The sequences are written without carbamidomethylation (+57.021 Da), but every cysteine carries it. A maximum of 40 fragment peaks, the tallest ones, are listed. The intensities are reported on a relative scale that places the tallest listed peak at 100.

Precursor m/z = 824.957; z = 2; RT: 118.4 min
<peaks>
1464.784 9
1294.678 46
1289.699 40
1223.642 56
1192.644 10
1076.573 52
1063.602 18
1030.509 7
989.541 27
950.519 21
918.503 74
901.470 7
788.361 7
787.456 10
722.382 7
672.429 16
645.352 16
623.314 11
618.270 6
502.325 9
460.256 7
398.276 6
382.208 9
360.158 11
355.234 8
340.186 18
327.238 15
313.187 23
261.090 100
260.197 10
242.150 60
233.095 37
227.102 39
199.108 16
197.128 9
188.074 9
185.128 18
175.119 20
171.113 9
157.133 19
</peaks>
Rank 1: AIGLAFSAPVVGLYDR
P(correct): 99%
Molecular formula: C77H121N19O21
Explained intensity: 50%
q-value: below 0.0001
Taxon: Ruegeria pomeroyi
Precursor neutral mass: 1647.899 Da
Order not shown by the fragments: A1-I2, P9-V10, G12-D15
Assignments: y8 at 918.503; b3 at 242.150; y11 at 1223.642; y10 at 1076.573; y12 at 1294.678; y9 at 989.541; y1 at 175.119; a2 at 157.133; b2 at 185.128; a4 at 327.238; y5 at 623.314; int IG at 171.113; y14 at 1464.784; int PV at 197.128; b4 at 355.234; y8-NH3 at 901.470; y6 at 722.382
Probable co-eluting peptide: MEVPEIYDGIIEIK (2+), giving y2 at 260.197; b2 at 261.090; b3 at 360.158; y4 at 502.325; y6 at 672.429; y7 at 787.456; y8 at 950.519; y9 at 1063.602; y10 at 1192.644; y11 at 1289.699

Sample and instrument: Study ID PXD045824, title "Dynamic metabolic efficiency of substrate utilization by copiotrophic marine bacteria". Organisms in this study: Alteromonas macleodii and Ruegeria pomeroyi DSS-3. Conditions of this sample: strain: DSS-3; material: cells; medium: glucose + acetate. Peptides were produced with trypsin as the protease. Tandem mass spectra were obtained on Orbitrap Fusion.